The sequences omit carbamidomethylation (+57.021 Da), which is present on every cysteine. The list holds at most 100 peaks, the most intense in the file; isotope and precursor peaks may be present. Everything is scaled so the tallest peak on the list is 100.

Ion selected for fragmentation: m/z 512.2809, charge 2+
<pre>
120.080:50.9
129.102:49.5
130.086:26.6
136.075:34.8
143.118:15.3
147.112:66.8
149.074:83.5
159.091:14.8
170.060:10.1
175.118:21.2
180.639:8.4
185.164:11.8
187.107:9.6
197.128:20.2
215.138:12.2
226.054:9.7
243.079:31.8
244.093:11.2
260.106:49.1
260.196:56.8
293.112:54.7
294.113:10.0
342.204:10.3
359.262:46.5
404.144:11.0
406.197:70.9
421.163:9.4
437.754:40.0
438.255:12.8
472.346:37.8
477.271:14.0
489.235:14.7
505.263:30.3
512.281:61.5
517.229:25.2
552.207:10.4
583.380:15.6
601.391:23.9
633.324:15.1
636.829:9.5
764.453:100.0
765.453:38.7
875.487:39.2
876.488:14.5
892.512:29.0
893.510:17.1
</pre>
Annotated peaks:
- 147.112: y1 +K
- 260.196: y2 +I
- 359.262: y3 +V
- 472.346: y4 +I
- 601.391: y5 +E
- 764.453: y6 +Y
- 892.512: y7 +Q
- 260.106: b2 +MQ
- 552.207: b4 +YE
- 129.102: y1-H2O
- 130.086: y1-NH3
- 583.380: y5-H2O
- 875.487: y7-NH3
- 437.754: y7-H2O²⁺
- 243.079: b2-NH3
- 512.281: parent²⁺
- 293.112: internal YE
- 342.204: internal EIV
- 406.197: internal YEI
- 505.263: internal YEIV
- 136.075: immonium Y
- 294.113: internal YE+i
- 438.255: y7-H2O²⁺+i
- 765.453: y6+i
- 876.488: y7-NH3+i
- 893.510: y7+i
Putative IDs:
1) MQYEIVIK (very high)
Error: +0.2 ppm
Matched intensity: 72%
Species: Homo sapiens
Measured neutral mass: 1022.547 Da
Peptide ends: one end was not made by the enzyme

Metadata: The sample analysed here came from Homo sapiens. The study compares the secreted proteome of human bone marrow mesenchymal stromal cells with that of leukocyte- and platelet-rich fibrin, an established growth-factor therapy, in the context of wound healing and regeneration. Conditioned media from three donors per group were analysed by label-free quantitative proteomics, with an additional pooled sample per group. Sample details: material: L-PRF conditioned medium; extract: conditioned medium, 3 kDa ultrafiltration. Proteolysis: trypsin. Spectra were acquired by HCD fragmentation; the instrument was LTQ Orbitrap Elite.